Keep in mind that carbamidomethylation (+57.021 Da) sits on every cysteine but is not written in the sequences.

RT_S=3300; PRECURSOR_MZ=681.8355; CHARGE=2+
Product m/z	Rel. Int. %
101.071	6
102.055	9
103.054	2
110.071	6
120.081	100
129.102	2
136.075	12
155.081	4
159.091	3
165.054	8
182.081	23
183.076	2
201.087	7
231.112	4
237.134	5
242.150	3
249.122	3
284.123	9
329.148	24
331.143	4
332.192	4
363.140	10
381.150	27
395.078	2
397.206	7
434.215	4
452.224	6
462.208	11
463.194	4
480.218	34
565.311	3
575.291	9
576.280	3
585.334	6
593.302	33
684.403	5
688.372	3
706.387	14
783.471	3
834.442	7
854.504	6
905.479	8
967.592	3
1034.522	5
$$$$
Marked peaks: 101.07 = imm. Q; 102.06 = a1; 110.07 = imm. H; 120.08 = imm. F; 136.08 = imm. Y; 182.08 = y1; 183.08 = int(AE-H2O); 201.09 = int(AE); 237.13 = int(HV); 242.15 = int(IQ); 329.15 = y2; 363.14 = b3-H2O; 381.15 = b3; 452.22 = a4; 462.21 = b4-H2O; 463.19 = b4-NH3; 480.22 = b4; 565.31 = a5; 575.29 = b5-H2O; 576.28 = b5-NH3; 593.30 = b5; 688.37 = b6-H2O; 706.39 = b6; 834.44 = b7; 905.48 = b8; 1034.52 = b9
Proposed peptides:
1. ENHVIIQAEFY (almost certain, 99%)
PTMs: none; Elemental formula: C63H91N15O19; Calculated mass: 1361.6616 Da; Share of listed intensity explained: 83%; Cleavages seen: 8 of 10; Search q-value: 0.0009; From protein: Major histocompatibility complex, class II, DR alpha (BOLA-DRA, F6QPB9); Protein positions: 45-55; Stretches of unproven order: E1-H3

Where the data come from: The sample under study is from Bos taurus. Recorded for this sample: strain: TBL20 (BL20 infected with Theileria annulata Hissar); material: extracellular vesicles from culture supernatant; treatment: Theileria annulata infection; time: 12 hours conditioning; medium: RPMI with 20% EV-depleted fetal calf serum; extract: ultracentrifugation EV pellet, tryptic digest. Digest: trypsin. Note that the instrument was Q Exactive.